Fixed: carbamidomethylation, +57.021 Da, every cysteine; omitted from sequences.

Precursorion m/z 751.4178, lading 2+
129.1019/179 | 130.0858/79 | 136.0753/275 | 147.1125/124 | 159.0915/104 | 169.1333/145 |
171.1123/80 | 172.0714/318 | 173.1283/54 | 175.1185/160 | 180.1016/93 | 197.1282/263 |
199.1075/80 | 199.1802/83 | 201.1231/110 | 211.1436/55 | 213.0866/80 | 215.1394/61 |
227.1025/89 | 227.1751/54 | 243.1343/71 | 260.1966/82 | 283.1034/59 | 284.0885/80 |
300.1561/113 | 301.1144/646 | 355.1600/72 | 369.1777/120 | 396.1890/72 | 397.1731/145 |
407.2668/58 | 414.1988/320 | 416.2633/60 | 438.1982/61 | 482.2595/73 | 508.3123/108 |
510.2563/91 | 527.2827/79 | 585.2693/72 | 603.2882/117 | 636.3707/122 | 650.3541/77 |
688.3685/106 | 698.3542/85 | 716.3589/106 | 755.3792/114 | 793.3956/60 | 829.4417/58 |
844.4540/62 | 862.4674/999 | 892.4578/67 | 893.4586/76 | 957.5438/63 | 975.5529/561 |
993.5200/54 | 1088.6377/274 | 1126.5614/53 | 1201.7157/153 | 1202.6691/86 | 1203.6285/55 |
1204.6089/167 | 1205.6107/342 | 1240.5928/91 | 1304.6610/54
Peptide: NGELILPEGATFLK
Assignment confidence: almost certain
Molecular formula: C69H112N16O21
Precursor error: +1.5 ppm
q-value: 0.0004
Precursor neutral mass: 1500.821 Da
Order not fixed by the main ion series: N1-G2, P7-E8, G9-A10
Labelled peaks: 862.47 y8, 301.11 b3, 975.55 y9, 414.20 b4, 172.07 b2, 1088.64 y10, 129.10 y1-18, 1201.72 y11, 397.17 b4-17, 147.11 y1, 636.37 y6, 300.16 int(GEL), 508.31 y4, 510.26 b5-17, 227.10 int(PE), 199.18 int(LI-28), 260.20 y2, 284.09 b3-17, 199.11 int(PE-28), 527.28 b5, 130.09 y1-17, 355.16 int(PEGA), 396.19 b4-18, 243.13 int(EL), 957.54 y9-18, 844.45 y8-18, 215.14 int(EL-28), 283.10 b3-18, 407.27 y3, 211.14 int(LP), 227.18 int(LI)

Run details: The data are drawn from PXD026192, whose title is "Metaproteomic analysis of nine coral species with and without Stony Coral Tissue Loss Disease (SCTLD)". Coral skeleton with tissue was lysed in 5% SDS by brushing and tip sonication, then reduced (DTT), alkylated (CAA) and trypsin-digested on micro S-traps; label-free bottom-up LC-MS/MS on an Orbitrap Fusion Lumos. Recorded for this sample: organism: Meandrina meandrites; material: coral nubbin (tissue with skeleton). For digestion, trypsin was used. Note that the instrument was Orbitrap Fusion Lumos.